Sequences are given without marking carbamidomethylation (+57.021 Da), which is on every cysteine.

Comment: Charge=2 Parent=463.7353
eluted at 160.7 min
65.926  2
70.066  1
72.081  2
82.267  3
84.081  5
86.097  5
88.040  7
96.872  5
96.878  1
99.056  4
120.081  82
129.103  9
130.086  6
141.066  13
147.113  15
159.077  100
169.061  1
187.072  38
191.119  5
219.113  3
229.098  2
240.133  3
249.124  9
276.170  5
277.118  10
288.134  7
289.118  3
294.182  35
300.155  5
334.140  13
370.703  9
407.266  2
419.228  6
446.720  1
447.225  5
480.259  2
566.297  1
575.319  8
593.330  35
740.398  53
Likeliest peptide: DAFEGIFK (almost certain, 99%)
Modifications: none; Precursor error: +1.6 ppm; Intensity explained: 89%; Backbone bonds with an ion: 5 of 7; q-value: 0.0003; Neutral mass: 925.456 Da; Order taken from the database: D1-A2, E4-G5
Labelled peaks:
147.113	y1
294.182	y2
407.266	y3
593.330	y5
740.398	y6
370.703	y6²⁺
187.072	b2
334.140	b3
129.103	y1-H2O
130.086	y1-NH3
276.170	y2-H2O
575.319	y5-H2O
169.061	b2-H2O
88.040	a1
159.077	a2
191.119	internal-AF-CO
219.113	internal-AF
249.124	internal-FE-CO
277.118	internal-FE
300.155	internal-EGI
447.225	internal-FEGI
84.081	immonium K-NH3
86.097	immonium L/I
120.081	immonium F

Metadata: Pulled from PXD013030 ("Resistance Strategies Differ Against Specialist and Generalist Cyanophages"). Sample conditions: organism: Synechococcus; treatment: cyanophage infection. The protein sample was treated with trypsin for digestion. These are HCD spectra acquired on Q Exactive.